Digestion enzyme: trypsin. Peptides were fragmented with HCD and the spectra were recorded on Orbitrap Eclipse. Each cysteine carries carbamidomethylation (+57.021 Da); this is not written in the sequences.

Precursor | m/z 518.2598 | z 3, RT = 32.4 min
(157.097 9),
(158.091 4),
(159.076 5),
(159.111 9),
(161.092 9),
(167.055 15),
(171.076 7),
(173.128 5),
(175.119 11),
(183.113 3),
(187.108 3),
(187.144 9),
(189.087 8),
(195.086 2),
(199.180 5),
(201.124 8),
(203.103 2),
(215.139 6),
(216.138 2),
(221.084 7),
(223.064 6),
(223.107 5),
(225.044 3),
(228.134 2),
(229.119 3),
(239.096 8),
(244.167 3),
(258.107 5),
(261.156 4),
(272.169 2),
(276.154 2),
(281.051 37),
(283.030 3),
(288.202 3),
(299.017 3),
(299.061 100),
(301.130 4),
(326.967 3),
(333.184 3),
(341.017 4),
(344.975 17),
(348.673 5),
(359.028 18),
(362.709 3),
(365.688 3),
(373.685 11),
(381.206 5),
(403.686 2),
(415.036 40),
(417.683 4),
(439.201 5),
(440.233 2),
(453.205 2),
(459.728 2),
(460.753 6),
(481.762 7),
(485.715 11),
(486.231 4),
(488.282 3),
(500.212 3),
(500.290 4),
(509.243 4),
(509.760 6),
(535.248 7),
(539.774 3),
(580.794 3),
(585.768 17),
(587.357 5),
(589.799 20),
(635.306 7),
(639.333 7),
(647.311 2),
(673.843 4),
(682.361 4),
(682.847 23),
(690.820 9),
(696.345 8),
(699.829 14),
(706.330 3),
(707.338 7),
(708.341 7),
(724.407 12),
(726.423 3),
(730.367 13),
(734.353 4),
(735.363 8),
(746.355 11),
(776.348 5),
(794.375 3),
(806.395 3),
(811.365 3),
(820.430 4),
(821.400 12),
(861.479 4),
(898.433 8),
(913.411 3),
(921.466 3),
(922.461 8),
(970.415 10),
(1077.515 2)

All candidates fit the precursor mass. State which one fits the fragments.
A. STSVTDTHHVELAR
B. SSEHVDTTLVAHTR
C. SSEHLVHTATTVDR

STSVTDTHHVELAR, candidate A. b and y ions matched: 10 for A, 1 for B and 1 for C.

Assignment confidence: 99%
Peak identities: 158.091 is y1-NH3 | 161.092 is a2 | 171.076 is b2-H2O | 175.119 is y1 | 189.087 is b2 | 258.107 is b3-H2O | 362.709 is y6^2 | 481.762 is y8^2 | 488.282 is y4 | 580.794 is y10-H2O^2 | 587.357 is y5 | 589.799 is y10^2 | 639.333 is y11^2 | 673.843 is y12-H2O^2 | 682.847 is y12^2 | 724.407 is y6 | 811.365 is b8-H2O